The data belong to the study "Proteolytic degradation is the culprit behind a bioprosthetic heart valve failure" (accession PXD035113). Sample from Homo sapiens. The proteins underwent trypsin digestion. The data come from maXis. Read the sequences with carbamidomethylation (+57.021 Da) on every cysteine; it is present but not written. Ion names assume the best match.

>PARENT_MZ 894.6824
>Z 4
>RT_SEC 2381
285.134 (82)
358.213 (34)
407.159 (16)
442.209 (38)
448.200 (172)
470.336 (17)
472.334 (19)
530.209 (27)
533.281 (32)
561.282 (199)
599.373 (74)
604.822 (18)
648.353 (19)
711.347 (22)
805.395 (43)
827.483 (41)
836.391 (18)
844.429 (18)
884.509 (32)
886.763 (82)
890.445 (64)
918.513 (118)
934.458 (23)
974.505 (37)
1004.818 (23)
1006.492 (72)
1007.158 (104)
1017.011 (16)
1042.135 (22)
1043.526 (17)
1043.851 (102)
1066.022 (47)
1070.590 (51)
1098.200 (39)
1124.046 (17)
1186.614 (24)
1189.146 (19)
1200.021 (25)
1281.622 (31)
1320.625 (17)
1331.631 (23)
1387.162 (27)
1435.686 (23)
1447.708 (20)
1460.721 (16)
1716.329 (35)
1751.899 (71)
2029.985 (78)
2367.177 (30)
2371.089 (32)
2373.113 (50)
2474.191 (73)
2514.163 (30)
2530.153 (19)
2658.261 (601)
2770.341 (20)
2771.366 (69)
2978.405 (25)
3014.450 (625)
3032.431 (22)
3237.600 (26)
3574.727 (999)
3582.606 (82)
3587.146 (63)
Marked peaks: [(470.336, "y4"), (599.373, "y5"), (827.483, "y7"), (884.509, "y8"), (1070.590, "y9"), (1751.899, "y14"), (2029.985, "y16"), (2373.113, "y19"), (2474.191, "y20"), (2658.261, "y22"), (886.763, "y22³⁺"), (2771.366, "y23"), (1043.526, "y26³⁺"), (285.134, "b2"), (448.200, "b3"), (561.282, "b4"), (805.395, "b6"), (1447.708, "b12"), (1006.492, "y16-H2O²⁺"), (1320.625, "y22-H2O²⁺"), (890.445, "parent-NH3⁴⁺"), (358.213, "internal LPF"), (530.209, "internal PSTED")]
Putative peptide: FHYLPFLPSTEDVYDCRVEHWGLDEPLLK
P(correct): 0.90
PTMs: only the fixed ones
Matched intensity: 40%
Backbone bonds with an ion: 15 of 28
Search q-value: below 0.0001
Taxon: Homo sapiens
Observed mass: 3574.700 Da
Residues whose order the peaks leave open: F1-H2, P5-F6, P8-S9, E11-D12, Y14-D15, C16-H20, L23-D24, P26-K29